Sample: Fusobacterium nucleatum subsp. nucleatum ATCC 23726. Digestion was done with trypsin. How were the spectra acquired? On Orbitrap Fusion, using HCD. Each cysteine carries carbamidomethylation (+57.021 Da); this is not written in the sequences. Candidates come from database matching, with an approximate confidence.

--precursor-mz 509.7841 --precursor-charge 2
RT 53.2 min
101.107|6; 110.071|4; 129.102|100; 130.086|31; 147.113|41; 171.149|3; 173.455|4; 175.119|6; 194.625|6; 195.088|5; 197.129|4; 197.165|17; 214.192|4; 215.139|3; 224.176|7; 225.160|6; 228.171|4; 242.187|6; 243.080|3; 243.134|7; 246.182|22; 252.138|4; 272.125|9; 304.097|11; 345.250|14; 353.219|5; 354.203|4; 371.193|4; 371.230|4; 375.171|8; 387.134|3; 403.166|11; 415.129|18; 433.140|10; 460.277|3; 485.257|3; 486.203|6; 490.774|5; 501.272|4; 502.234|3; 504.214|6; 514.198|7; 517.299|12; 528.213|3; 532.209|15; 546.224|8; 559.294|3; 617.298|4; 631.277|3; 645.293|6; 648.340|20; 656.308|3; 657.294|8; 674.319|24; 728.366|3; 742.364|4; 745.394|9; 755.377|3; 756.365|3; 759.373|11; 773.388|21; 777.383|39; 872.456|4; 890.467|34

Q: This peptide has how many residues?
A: 9 amino acid residues.

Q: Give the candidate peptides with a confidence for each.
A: KLEMGDVVK 99%

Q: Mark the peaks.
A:
101.107 a1
129.102 y1-18
130.086 y1-17
147.113 y1
214.192 a2
215.139 int(LE-28)
224.176 b2-18
225.160 b2-17
228.171 y2-18
242.187 b2
243.134 int(LE)
246.182 y2
272.125 int(GDV)
304.097 int(MGD)
345.250 y3
353.219 b3-18
354.203 b3-17
371.193 int(GDVV)
371.230 b3
403.166 int(MGDV)
433.140 int(EMGD)
460.277 y4
501.272 parent-17(2+)
517.299 y5
559.294 b5
648.340 y6
656.308 b6-18
657.294 b6-17
674.319 b6
745.394 a7
755.377 b7-18
756.365 b7-17
759.373 y7-18
773.388 b7
777.383 y7
872.456 b8
890.467 y8

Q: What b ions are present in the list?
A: b2, b3, b5, b6, b7 and b8.